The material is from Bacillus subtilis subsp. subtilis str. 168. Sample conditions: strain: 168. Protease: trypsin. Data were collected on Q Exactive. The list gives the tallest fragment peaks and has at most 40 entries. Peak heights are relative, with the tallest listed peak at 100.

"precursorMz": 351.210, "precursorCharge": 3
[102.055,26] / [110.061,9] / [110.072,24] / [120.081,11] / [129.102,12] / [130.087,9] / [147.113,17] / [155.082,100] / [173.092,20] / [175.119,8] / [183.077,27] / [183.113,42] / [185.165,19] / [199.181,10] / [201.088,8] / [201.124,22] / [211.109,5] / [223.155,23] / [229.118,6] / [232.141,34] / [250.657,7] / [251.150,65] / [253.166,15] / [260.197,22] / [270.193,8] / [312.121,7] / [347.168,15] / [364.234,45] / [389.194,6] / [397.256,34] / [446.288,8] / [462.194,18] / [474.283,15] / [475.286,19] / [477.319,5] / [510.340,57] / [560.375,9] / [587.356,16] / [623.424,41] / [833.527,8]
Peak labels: 102.06 a1, 110.07 Imm-H, 129.10 y1-H2O, 130.09 y1-NH3, 147.11 y1, 173.09 a2, 183.08 b2-H2O, 201.09 b2, 260.20 y2, 312.12 b3-H2O, 364.23 internal-ILH, 397.26 y3, 477.32 internal-ILHI, 510.34 y4, 623.42 y5, 833.53 y7-H2O
Call: EAEVILHIK - confident
Monoisotopic mass: 1050.6073 Da
Intensity explained: 43%
Cleavages seen: 6 of 8
Protein match: Cyclic pyranopterin monophosphate synthase (moaC, O05520)
Taxon: Bacillus subtilis
Measured neutral mass: 1050.608 Da
Stretches of unproven order: E1-A2, E3-V4